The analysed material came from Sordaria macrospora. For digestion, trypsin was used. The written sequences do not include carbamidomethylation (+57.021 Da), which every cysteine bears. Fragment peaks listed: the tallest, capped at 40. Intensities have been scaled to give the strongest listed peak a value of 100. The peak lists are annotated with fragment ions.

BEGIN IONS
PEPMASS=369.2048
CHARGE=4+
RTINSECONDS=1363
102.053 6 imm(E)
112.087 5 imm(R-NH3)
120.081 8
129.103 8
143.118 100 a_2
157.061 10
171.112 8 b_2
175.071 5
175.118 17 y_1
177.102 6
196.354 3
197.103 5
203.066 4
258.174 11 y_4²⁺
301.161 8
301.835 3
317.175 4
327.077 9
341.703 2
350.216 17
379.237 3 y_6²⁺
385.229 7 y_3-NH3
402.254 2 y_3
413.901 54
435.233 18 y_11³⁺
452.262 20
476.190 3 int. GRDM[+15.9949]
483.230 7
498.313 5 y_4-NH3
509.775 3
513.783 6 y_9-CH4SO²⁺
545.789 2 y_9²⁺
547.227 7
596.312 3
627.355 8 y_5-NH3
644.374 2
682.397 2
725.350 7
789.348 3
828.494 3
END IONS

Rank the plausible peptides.
GIGRDM[+15.9949]ALELARR - 99%

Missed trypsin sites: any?
Missed cleavages: 2; C-terminal to R4 and R12.

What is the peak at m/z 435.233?
m/z 435.233 is due to y_11³⁺, that is, the last 11 residues (GRDMALELARR), charge 3+.

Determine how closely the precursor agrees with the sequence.
Error in ppm: +1.3 (calculated m/z 369.2043).

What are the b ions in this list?
b2.